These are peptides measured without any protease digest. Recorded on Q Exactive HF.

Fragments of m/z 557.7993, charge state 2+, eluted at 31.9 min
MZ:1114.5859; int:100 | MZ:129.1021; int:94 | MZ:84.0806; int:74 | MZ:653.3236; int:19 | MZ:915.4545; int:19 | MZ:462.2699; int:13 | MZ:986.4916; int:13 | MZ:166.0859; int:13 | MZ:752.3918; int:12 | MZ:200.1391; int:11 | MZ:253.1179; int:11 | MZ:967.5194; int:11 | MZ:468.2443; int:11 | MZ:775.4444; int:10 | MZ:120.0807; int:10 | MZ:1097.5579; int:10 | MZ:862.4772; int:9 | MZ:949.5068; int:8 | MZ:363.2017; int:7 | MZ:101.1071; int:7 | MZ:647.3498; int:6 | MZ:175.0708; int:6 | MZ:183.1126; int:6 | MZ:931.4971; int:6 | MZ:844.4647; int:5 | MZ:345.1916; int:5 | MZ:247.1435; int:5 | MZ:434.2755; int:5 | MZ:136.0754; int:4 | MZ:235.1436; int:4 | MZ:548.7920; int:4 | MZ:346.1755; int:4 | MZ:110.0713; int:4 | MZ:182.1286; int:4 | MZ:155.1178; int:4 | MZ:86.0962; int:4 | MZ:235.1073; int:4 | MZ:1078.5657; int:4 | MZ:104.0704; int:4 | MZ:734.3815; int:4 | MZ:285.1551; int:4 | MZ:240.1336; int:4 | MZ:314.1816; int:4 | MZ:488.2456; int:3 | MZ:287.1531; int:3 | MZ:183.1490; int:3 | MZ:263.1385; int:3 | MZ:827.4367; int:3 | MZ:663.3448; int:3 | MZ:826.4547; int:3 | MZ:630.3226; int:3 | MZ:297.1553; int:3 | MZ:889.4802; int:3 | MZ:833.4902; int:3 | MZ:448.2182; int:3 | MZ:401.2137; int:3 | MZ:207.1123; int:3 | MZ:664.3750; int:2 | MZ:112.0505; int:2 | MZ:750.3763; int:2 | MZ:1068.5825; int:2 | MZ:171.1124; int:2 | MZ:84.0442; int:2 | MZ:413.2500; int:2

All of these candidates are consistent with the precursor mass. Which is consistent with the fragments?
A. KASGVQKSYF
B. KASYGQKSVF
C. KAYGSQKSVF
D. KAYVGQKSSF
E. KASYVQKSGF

Final answer: D, KAYVGQKSSF.

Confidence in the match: almost certain
Annotation:
m/z 84.0442: Imm-Q-NH3
m/z 84.0806: Imm-K-NH3
m/z 101.1071: a1+
m/z 120.0807: Imm-F
m/z 136.0754: Imm-Y
m/z 166.0859: y1+
m/z 182.1286: b2-H2O+
m/z 183.1126: b2-NH3+
m/z 200.1391: b2+
m/z 235.1073: y2-H2O+
m/z 253.1179: y2+
m/z 285.1551: internal VGQ
m/z 314.1816: internal GQK
m/z 345.1916: b3-H2O+
m/z 346.1755: b3-NH3+
m/z 363.2017: b3+
m/z 401.2137: internal GQKS
m/z 413.2500: internal VGQK
m/z 434.2755: a4+
m/z 448.2182: internal YVGQ
m/z 462.2699: b4+
m/z 468.2443: y4+
m/z 548.7920: precursor-H2O++
m/z 630.3226: b6-NH3+
m/z 647.3498: b6+
m/z 653.3236: y6+
m/z 734.3815: y7-H2O+
m/z 752.3918: y7+
m/z 775.4444: b7+
m/z 844.4647: b8-H2O+
m/z 862.4772: b8+
m/z 915.4545: y8+
m/z 931.4971: b9-H2O+
m/z 949.5068: b9+
m/z 986.4916: y9+
m/z 1114.5859: precursor+